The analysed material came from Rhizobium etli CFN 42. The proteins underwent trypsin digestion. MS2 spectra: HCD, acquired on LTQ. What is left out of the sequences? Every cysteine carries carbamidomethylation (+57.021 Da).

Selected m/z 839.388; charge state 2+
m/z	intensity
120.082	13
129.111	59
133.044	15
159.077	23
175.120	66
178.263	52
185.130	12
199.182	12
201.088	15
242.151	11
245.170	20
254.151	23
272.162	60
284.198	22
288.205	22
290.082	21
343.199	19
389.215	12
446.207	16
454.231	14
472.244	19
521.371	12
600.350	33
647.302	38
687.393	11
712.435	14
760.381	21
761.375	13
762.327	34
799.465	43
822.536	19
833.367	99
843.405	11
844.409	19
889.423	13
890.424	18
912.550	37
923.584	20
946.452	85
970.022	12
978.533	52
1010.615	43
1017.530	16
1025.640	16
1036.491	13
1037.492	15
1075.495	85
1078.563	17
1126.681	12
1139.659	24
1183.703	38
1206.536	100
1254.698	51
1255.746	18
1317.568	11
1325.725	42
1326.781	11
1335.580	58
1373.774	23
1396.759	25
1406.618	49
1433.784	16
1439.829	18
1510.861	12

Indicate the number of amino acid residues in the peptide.
The peptide has 15 residues.

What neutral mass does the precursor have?
1676.761 Da, obtained as 2 × (m/z − 1.00728).

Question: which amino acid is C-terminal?
R = arginine.

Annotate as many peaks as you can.
  175.120 y1 +R
  389.215 y3 +VD
  647.302 y5 +EE
  762.327 y6 +D
  833.367 y7 +A
  946.452 y8 +I
  1075.495 y9 +E
  1206.536 y10 +M
  1335.580 y11 +E
  1406.618 y12 +A
  159.077 b2 +TG
  272.162 b3 +L
  343.199 b4 +A
  472.244 b5 +E
  1317.568 y11-H2O
  254.151 b3-H2O
  454.231 b5-H2O
  185.130 int. LA
  201.088 int. AE
  242.151 int. GLA

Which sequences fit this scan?
TGLAEMEIADEEVDR, 85% / TGLAEMELADEEVDR, 15%
The I/L forms fit the peaks equally well.

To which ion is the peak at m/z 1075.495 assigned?
m/z: 1075.495 | Ion: y9 | Description: the last 9 residues (EIADEEVDR), charge 1+

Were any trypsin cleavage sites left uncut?
No site was missed.

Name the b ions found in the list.
b2, b3, b4 and b5.